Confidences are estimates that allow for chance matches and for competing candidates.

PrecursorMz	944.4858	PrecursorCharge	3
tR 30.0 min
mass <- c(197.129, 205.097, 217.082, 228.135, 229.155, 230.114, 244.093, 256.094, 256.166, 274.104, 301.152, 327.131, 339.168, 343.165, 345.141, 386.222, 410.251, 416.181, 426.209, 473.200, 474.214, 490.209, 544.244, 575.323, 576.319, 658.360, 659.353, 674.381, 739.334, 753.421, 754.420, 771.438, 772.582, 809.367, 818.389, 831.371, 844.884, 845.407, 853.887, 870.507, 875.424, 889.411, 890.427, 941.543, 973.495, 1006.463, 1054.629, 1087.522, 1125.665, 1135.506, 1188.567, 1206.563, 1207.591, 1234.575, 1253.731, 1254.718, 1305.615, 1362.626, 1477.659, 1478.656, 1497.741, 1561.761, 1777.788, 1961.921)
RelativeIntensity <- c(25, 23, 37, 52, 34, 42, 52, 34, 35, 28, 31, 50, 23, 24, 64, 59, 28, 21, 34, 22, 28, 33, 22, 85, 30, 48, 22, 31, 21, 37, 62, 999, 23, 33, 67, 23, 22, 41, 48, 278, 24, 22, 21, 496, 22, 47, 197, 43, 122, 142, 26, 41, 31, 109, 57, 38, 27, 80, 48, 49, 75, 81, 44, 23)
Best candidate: SSTDGLTRGMEVQDTGAAIAVPVGRETL
Match probability: 0.90
Theoretical neutral mass: 2830.4131 Da
Matched intensity: 76%
Backbone bonds with an ion: 13 of 27
Organism: Nitrospira moscoviensis
Order not shown by the fragments: S1-G9, G16-A17, V23-L28
Peak annotations:
197.129 internal VP
217.082 internal TD
228.135 internal VQ
230.114 internal TGA
244.093 internal QD
256.094 internal TDG-H2O
256.166 internal AAI
274.104 internal TDG
301.152 internal TGAA
327.131 internal QDT-H2O
345.141 internal QDT
386.222 y7++
410.251 internal PVGR
474.214 internal RGME
674.381 y6
739.334 b14++
753.421 y7-H2O
771.438 y7
809.367 b16-H2O++
844.884 b17-H2O++
853.887 b17++
870.507 y8
875.424 b9
889.411 b18++
941.543 y9
1006.463 b10
1054.629 y10
1125.665 y11
1135.506 b11
1234.575 b12
1253.731 y13
1362.626 b13
1477.659 b14
1478.656 b14 isotope
1961.921 b20

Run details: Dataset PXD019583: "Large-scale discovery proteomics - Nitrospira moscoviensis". The sample was obtained from Nitrospira moscoviensis. Sample conditions: strain: M-1; genome: NZ_CP011801.1; material: cells; medium: NOB mineral salts medium with nitrite; setting: membrane bioreactor, steady state; extract: membrane protein fraction (DDM solubilised). Proteins were digested with chymotrypsin. What were the spectra measured on? Q Exactive.